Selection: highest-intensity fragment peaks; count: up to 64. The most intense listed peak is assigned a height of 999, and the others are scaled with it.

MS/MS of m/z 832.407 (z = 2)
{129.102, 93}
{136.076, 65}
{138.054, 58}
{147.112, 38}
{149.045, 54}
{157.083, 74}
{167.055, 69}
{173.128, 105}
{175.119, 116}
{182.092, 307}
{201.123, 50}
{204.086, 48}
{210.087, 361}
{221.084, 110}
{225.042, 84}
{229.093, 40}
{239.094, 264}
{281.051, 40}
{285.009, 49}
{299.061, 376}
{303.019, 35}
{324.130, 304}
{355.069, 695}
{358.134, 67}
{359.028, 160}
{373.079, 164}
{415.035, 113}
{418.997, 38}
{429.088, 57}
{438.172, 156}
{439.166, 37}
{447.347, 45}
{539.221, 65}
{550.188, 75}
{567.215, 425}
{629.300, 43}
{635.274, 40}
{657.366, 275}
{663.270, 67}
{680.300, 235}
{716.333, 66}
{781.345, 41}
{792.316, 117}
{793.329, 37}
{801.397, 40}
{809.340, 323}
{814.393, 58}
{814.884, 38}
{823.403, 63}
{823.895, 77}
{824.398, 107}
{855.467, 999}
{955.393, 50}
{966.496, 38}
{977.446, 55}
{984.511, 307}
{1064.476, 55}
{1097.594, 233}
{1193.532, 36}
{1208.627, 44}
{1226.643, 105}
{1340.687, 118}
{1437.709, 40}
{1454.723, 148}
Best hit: unidentified

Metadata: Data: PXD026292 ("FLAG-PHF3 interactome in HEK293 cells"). Species: Homo sapiens. Recorded for this sample: strain: HEK293T; material: cells (anti-FLAG immunoprecipitate); time: 48 h after transfection. enzyme=trypsin. Instrument: Q Exactive (fragmentation by HCD).